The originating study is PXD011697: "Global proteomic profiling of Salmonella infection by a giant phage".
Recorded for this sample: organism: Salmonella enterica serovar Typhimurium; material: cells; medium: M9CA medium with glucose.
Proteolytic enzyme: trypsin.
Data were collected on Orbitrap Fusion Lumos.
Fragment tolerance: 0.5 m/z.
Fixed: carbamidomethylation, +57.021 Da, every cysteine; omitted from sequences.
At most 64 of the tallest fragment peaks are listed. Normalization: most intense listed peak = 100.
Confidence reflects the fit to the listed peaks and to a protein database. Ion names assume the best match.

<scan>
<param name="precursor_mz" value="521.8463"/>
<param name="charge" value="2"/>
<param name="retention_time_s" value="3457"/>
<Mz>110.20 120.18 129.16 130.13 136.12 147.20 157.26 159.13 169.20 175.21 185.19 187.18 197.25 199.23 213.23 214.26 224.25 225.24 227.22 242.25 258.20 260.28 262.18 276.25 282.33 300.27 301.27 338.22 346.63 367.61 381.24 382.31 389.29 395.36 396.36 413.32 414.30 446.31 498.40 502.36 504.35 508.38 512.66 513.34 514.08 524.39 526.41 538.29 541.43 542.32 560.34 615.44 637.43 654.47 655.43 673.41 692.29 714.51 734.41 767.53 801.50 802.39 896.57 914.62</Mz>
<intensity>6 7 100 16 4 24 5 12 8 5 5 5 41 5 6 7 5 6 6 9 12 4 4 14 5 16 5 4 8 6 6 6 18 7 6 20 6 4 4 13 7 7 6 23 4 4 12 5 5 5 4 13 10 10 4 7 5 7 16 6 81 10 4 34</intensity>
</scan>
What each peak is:
mz,ion
129.16,y1-H2O+
801.50,y7+
914.62,y8+
147.20,y1+
389.29,y3+
276.25,y2+
502.36,y4+
615.44,y5+
258.20,y2-H2O+
802.39,y7+ isotope
637.43,b6-NH3+
654.47,b6+
242.25,b2+
714.51,y6+
214.26,a2+
225.24,b2-NH3+
767.53,b7+
224.25,b2-H2O+
541.43,b5+
655.43,b6+ isotope
524.39,b5-NH3+
Sequences that fit:
  KISVLLLEK: 80%
  KISVILLEK: 20%